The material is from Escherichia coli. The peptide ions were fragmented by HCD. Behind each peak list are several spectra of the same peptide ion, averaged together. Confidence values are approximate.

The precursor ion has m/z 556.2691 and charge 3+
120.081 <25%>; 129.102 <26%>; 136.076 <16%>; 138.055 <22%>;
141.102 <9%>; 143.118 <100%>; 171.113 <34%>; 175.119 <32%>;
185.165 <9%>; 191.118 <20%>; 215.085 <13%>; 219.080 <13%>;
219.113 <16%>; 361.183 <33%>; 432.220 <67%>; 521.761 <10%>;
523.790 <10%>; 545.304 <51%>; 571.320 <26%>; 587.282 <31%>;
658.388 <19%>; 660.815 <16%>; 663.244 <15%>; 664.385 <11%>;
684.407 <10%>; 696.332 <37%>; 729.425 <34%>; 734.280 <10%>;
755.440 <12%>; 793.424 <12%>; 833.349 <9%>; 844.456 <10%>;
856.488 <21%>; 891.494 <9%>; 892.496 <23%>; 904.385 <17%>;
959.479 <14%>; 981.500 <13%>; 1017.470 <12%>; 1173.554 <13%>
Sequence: AVAFM[Carbamidomethyl]MDDALLAGER
Reliability: 45%
Also possible: AVAFMM[Carbamidomethyl]DDALLAGER - 45%
Source protein: Glutamate/aspartate import solute-binding protein (gltI, P37902)
Location: 199-213
Fragment matches (top candidate): 120.081 [imm(F)]; 143.118 [a2]; 171.113 [b2]; 175.119 [y1]; 191.118 [internal AF-CO]; 219.113 [internal AF]; 361.183 [y3]; 432.220 [y4]; 545.304 [y5]; 658.388 [y6]; 729.425 [y7]; 844.456 [y8]; 959.479 [y9]